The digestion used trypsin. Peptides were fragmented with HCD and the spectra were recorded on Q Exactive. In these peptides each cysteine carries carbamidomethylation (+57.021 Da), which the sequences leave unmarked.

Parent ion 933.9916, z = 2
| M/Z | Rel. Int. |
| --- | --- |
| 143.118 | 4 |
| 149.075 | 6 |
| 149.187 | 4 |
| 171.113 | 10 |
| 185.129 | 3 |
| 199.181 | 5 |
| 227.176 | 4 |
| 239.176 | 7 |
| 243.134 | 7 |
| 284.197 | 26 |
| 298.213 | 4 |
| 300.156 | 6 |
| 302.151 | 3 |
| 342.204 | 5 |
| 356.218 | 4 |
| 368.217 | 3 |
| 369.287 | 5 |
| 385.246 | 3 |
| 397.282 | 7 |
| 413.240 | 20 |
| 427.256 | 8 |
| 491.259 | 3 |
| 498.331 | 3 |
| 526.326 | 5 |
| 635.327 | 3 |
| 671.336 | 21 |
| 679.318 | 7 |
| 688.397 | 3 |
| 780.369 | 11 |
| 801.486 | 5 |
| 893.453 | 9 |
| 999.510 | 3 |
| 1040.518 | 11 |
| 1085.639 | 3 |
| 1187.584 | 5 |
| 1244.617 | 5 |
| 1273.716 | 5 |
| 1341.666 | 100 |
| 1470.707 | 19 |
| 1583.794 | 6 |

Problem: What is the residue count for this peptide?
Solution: 18 residues.

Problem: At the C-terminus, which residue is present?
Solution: That is arginine (R).

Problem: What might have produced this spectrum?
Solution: VAIIEPGFFLTGMASSAR
Match confidence: 0.99
Also possible: n/a

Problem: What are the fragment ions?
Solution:
143.118  a(2)
171.113  b(2)
185.129  int(AI)
199.181  int(II-CO)
227.176  int(II)
243.134  int(IE)
284.197  b(3)
298.213  int(AII)
302.151  int(PGF)
356.218  int(IIE)
369.287  a(4)
397.282  b(4)
427.256  int(AIIE)
491.259  y(5)
498.331  a(5)
526.326  b(5)
671.336  y(13)(2+)
679.318  y(7)
780.369  y(8)
893.453  y(9)
1040.518  y(10)
1187.584  y(11)
1244.617  y(12)
1341.666  y(13)
1470.707  y(14)
1583.794  y(15)

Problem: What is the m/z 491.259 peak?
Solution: The signal at m/z 491.259 is annotated y(5): the last 5 residues (ASSAR), charge 1+.

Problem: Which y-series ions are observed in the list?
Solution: y5, y7, y8, y9, y10, y11, y12, y13, y14 and y15.

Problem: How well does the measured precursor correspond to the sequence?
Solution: Theory gives m/z 933.9928; the error is then -1.2 ppm.